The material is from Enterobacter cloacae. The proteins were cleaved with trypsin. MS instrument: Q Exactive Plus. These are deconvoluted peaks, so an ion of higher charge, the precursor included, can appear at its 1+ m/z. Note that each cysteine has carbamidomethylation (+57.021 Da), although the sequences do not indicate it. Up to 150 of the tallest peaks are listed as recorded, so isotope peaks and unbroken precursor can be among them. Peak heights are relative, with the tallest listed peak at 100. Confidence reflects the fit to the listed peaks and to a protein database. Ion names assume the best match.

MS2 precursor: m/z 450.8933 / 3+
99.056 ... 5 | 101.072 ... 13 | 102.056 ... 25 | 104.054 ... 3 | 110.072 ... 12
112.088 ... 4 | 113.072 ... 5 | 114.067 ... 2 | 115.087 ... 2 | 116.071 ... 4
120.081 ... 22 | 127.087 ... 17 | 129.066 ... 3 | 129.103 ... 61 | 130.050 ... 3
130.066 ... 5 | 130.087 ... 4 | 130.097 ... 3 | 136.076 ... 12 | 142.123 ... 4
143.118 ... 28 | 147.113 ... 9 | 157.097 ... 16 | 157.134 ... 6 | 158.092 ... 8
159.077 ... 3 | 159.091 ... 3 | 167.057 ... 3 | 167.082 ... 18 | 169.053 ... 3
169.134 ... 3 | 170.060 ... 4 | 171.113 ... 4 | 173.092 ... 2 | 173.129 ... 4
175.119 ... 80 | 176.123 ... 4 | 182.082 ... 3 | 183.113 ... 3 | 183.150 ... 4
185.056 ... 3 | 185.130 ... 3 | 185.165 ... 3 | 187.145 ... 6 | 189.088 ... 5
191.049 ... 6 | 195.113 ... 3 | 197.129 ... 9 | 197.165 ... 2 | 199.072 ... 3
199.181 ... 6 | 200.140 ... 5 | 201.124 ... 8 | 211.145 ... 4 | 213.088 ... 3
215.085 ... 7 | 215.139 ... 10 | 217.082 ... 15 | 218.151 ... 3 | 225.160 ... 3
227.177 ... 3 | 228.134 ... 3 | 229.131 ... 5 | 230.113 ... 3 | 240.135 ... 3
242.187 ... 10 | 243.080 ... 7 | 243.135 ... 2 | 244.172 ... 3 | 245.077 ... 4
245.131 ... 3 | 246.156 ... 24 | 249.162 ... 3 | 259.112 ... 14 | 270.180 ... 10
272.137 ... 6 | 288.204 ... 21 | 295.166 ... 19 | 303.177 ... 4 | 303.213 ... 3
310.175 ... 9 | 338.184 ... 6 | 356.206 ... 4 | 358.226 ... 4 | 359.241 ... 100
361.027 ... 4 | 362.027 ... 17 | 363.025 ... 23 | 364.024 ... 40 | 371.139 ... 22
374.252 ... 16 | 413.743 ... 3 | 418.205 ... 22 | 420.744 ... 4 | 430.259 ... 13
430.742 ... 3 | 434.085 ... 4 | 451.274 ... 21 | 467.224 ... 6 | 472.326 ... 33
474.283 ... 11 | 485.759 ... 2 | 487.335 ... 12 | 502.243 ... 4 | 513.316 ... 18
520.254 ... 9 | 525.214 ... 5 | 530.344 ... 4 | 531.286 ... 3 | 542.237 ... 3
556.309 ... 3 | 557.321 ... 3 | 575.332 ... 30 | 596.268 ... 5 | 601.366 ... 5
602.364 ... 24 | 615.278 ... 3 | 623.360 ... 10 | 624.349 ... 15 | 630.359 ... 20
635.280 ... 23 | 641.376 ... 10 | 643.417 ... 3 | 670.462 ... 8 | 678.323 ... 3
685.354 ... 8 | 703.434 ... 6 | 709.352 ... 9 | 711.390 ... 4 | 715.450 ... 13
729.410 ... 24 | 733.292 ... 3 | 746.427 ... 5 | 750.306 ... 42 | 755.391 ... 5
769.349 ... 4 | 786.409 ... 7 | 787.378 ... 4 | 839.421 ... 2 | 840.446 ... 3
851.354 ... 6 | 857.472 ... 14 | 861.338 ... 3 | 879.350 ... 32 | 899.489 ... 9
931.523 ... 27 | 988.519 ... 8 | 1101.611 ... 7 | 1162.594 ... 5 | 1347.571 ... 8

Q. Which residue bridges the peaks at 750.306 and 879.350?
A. The observed gap, 129.044, agrees with the residue mass of glutamate (E), 129.043.

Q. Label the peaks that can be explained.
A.
* 175.119 = y1
* 246.156 = y2
* 359.241 = y3
* 472.326 = y4
* 601.366 = y5
* 272.137 = b2
* 520.254 = b4
* 635.280 = b5
* 750.306 = b6
* 879.350 = b7
* 158.092 = y1-NH3
* 229.131 = y2-NH3
* 502.243 = b4-H2O
* 861.338 = b7-H2O
* 851.354 = a7
* 102.056 = immonium E
* 112.088 = immonium R-NH3
* 120.081 = immonium F
* 176.123 = y1 isotope

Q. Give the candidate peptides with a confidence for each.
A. RDFTDDEIIAR
Estimated confidence: high

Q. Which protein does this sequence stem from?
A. Fatty acid oxidation complex subunit alpha (fadB, Q9F0Y7), residues 620 to 630 (shared; other genes: 1).